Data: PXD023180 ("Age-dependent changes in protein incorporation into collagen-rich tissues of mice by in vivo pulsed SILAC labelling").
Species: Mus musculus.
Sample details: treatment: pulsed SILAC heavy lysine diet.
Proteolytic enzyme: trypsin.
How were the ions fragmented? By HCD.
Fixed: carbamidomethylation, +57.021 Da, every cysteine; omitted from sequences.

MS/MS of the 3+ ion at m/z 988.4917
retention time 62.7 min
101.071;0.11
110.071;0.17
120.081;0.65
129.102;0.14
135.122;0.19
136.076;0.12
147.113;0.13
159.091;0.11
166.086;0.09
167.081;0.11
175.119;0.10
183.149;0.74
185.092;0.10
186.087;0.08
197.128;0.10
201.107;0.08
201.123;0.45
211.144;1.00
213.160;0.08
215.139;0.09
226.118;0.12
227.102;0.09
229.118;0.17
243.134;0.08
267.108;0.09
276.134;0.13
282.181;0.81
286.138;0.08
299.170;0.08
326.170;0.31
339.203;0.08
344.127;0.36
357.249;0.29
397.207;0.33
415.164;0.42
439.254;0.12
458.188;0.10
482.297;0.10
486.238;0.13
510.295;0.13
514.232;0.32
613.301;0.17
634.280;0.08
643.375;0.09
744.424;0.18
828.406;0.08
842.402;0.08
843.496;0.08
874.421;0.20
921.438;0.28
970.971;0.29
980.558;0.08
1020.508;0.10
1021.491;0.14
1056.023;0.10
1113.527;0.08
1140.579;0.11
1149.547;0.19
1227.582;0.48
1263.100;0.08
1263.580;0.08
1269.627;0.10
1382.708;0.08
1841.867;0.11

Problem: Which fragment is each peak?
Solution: {"101.071": "imm(Q)", "110.071": "imm(H)", "129.102": "y1-H2O", "147.113": "y1", "201.123": "a2", "229.118": "b2", "282.181": "internal-PLA", "286.138": "internal-DAV", "326.170": "b3", "339.203": "internal-QPI", "344.127": "internal-PMD", "357.249": "y3", "415.164": "internal-APMD", "439.254": "b4", "482.297": "a5", "510.295": "b5", "514.232": "internal-PMDAV", "613.301": "internal-PMDAVV", "643.375": "y6", "744.424": "y7", "828.406": "y15(2+)", "843.496": "y8", "921.438": "y17(2+)", "970.971": "y18(2+)", "980.558": "y9", "1020.508": "y19(2+)", "1056.023": "y20(2+)", "1113.527": "y21(2+)", "1140.579": "y10", "1227.582": "y23(2+)", "1263.100": "y24(2+)", "1269.627": "y11", "1382.708": "y12", "1841.867": "y17"}

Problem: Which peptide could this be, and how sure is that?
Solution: DIPLAPMDAVVGESADLECHVTGTQPIK
Chance of being right: 99%

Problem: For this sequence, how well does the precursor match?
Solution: Theoretical m/z = 988.4878, thus error = +3.9 ppm.

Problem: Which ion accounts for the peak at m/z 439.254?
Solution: m/z 439.254 corresponds to b4, i.e. the first 4 residues (DIPL), charge 1+.

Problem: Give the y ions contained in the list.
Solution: y1, y3, y6, y7, y8, y9, y10, y11, y12, y15, y17, y18, y19, y20, y21, y23 and y24.